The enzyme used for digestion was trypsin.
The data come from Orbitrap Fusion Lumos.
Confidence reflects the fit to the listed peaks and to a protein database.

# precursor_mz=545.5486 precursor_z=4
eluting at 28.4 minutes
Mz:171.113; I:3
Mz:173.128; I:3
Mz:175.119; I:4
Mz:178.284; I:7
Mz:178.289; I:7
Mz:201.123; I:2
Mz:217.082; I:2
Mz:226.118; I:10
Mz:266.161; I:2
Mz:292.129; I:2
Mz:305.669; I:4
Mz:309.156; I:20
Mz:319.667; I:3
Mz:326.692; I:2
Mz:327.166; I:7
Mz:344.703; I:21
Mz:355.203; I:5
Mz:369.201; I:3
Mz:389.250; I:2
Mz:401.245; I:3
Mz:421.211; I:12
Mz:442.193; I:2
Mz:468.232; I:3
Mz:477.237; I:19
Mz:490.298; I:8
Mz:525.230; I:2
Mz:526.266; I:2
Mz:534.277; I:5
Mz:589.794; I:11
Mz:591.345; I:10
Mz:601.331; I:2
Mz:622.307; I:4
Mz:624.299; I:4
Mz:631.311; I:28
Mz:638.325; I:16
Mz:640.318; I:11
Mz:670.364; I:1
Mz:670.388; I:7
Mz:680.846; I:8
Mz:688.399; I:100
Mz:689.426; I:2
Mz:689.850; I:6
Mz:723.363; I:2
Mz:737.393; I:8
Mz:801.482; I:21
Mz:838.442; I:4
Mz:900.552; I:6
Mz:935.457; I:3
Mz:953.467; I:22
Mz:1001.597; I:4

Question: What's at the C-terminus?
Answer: Arginine, R.

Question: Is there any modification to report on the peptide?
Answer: None to report.

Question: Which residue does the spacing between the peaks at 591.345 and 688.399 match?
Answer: With a residue mass of 97.053, proline (P) matches the gap of 97.054.

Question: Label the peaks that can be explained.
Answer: 688.399 (y6), 631.311 (b12-H2O 2+), 953.467 (b9), 801.482 (y7), 344.703 (y6 2+), 309.156 (internal-PQT-H2O), 477.237 (b9 2+), 638.325 (b6), 589.794 (b11 2+), 640.318 (b12 2+), 591.345 (y5), 226.118 (internal-PQ), 737.393 (b7), 490.298 (y4), 680.846 (b13-H2O 2+), 670.388 (y6-H2O), 327.166 (internal-PQT), 900.552 (y8), 689.850 (b13 2+), 1001.597 (y9), 838.442 (b8), 175.119 (y1), 369.201 (b7 2+), 319.667 (b6 2+), 935.457 (b9-H2O), 468.232 (b9-H2O 2+), 401.245 (y7 2+), 173.128 (internal-VT-CO), 389.250 (y3), 217.082 (internal-ES), 442.193 (internal-TDPQ), 201.123 (internal-VT), 266.161 (b2)

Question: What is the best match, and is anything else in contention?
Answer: KHESGVVTDPQTVLPTTTLR
Posterior probability: 0.99

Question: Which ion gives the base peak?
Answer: Assignment for m/z 688.399: y6, i.e. the last 6 residues (PTTTLR), charge 1+.

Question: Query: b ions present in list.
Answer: b2, b6, b7, b8, b9, b11, b12 and b13.